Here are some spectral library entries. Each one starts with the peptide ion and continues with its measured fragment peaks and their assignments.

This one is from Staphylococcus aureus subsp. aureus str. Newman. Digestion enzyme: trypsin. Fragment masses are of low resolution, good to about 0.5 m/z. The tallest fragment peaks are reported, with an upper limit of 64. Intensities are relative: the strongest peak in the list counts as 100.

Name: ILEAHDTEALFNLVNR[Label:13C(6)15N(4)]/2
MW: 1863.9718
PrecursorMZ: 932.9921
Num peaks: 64
398.36 9 y3
511.34 13 y4
536.43 12 a5
554.29 9
564.43 13 b5
625.43 25 y5
664.65 9
679.40 28 b6
701.81 9
710.90 14
719.90 50 y12++
738.23 27
746.56 19
754.73 15
755.50 35 y13++ or y6-NH3
772.57 64 y6
780.41 16 b7
810.89 30
820.22 36 y14++
826.59 12
827.52 12
876.75 22 y15++
885.65 37 y7
891.53 32 b8-H2O
902.41 23
909.54 39 b8
915.25 49
923.78 20
956.71 62 y8
980.63 18 b9
1010.63 11
1039.58 10
1068.83 12
1085.72 37 y9
1086.63 12 y9 isotope
1087.80 10
1088.86 28
1089.82 15
1093.44 41
1104.36 10
1143.07 13
1157.72 14
1168.67 10
1186.76 51 y10
1187.82 14 y10 isotope
1192.78 14
1224.74 8
1225.83 11
1240.88 10 b11
1241.91 8 b11 isotope
1249.20 8
1284.89 8
1288.83 9
1300.85 12
1301.79 100 y11
1302.84 10 y11 isotope
1354.02 8
1354.81 16 b12
1421.01 8 y12-H2O
1438.89 31 y12
1467.92 13 b13
1510.02 11 y13
1567.00 12 b14
1568.00 10 b14 isotope
Assignment confidence: 99%

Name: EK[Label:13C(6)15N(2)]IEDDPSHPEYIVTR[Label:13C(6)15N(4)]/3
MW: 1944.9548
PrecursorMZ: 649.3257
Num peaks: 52
230.22 2
248.17 4 b2-H2O
266.20 2 b2
343.24 2
346.22 1
361.25 2 b3-H2O
364.24 1
379.24 3 b3
385.23 1
409.30 1
444.24 12 y7++
444.90 4
449.43 3
490.43 2 b4-H2O
498.32 2 y4
507.50 2
512.65 6
513.40 4
521.35 6
561.04 3
605.00 100 y10++
606.23 11
621.45 9
631.48 8
637.50 9
640.20 9
640.91 5
661.58 5 y5
662.56 20 y11++
702.44 3
720.24 35 y12++
721.39 4
738.41 10 b6
739.33 4 b6 isotope
775.38 4
776.04 5
784.57 31 y13++
785.41 5
790.30 3 y6
832.62 2
841.16 62 y14++
842.05 9
843.01 2
860.59 2
887.57 21 y7
888.61 7 y7 isotope
889.68 1
904.59 3
922.33 1
1041.52 6 b9-H2O
1042.58 2 b9-H2O isotope
1059.54 2 b9
Assignment confidence: 99%

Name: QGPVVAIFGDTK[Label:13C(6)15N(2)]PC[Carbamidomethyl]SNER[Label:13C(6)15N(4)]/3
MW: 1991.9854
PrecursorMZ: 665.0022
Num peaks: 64
227.26 4
286.13 5
320.25 3
337.20 13
339.33 2
364.66 3
365.34 8
386.74 5
393.34 2
401.28 3
419.29 2
436.32 5
454.82 3
464.33 11 b5-NH3
472.35 5
505.12 31 y13+++
505.75 4
526.45 7
534.46 5
535.41 10
557.46 5
559.38 22
560.39 6
591.26 14 y10++
602.89 7
603.49 22 y16+++
635.91 24
646.70 10
647.52 21 b7-H2O
648.47 8
653.12 15
655.67 24
656.41 12
702.63 5
721.32 18 y12++
722.03 6
745.64 5
756.94 100 y13++
769.61 6
771.44 6
772.45 53 y6
773.43 12 y6 isotope
806.34 19 y14++
827.51 3
838.76 3
843.53 8
857.70 3
874.72 3
884.55 8
896.08 6
904.46 36 y16++
905.12 10 b17++
908.87 3
915.65 4
966.61 21
967.60 4
972.41 9
973.57 5
1012.66 2
1044.65 4
1067.72 4
1083.67 3
1101.68 11
1102.66 6
Assignment confidence: 99%